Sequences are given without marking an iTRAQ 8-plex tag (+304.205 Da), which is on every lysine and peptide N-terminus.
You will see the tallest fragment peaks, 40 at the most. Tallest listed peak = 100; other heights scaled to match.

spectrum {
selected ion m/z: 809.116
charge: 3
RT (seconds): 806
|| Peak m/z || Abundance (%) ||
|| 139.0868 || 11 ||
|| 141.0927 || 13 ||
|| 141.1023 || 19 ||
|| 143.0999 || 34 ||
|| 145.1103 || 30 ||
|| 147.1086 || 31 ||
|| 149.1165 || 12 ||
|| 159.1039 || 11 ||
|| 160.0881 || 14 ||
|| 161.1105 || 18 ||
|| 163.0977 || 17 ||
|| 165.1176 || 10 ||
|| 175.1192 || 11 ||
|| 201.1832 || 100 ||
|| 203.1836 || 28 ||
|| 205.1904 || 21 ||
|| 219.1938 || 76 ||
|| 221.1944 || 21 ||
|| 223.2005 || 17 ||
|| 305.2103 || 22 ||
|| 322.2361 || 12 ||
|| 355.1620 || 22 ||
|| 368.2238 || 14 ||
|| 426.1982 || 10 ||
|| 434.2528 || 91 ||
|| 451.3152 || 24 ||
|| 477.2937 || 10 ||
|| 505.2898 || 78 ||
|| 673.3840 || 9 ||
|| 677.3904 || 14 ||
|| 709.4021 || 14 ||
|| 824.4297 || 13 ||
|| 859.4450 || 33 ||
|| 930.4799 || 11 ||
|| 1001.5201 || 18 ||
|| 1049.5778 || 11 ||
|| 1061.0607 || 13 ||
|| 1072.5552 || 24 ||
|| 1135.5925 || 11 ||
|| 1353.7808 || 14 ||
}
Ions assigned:
y(1)+ +K	451.3152
y(3)+ +EE	709.4021
y(4)+ +D	824.4297
y(6)+ +PK	1353.7808
y(6)++	677.3904
b(1)+ +E	434.2528
b(2)+ +A	505.2898
b(4)+ +PA	673.3840
b(6)+ +AD	859.4450
b(7)+ +A	930.4799
b(8)+ +A	1001.5201
b(9)+ +A	1072.5552
a(2)+	477.2937
PAAD internal	355.1620
PAADA internal	426.1982
whole tag	305.2103
Interpretation: EAPAADAAAPKDEEK
Assignment confidence: almost certain
Also possible: none
Modified residues: only the fixed ones | Elemental formula: C84[13C]21H173N26[15N]3O35 | Calculated monoisotopic mass: 2424.3264 Da | Matched intensity: 42% | Backbone bonds with an ion: 10 of 14 | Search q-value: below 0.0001 | Protein: Brain abundant membrane attached signal protein 1 (A0A3Q1H150) | Taxon: Acanthochromis polyacanthus | Order taken from the database: P3-A4, A5-D6, P10-K11

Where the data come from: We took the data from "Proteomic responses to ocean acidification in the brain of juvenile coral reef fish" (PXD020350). Taxonomy: Acanthochromis polyacanthus. Sample conditions: material: whole brain; time: juvenile, 5 weeks old; extract: protein, tryptic peptides, SCX fractionated; mixed channels: control and elevated CO2 (short-term, long-term, inter-generational) for sensitive and tolerant parental phenotypes. Enzyme used for proteolysis: trypsin. MS/MS acquired on Q Exactive HF.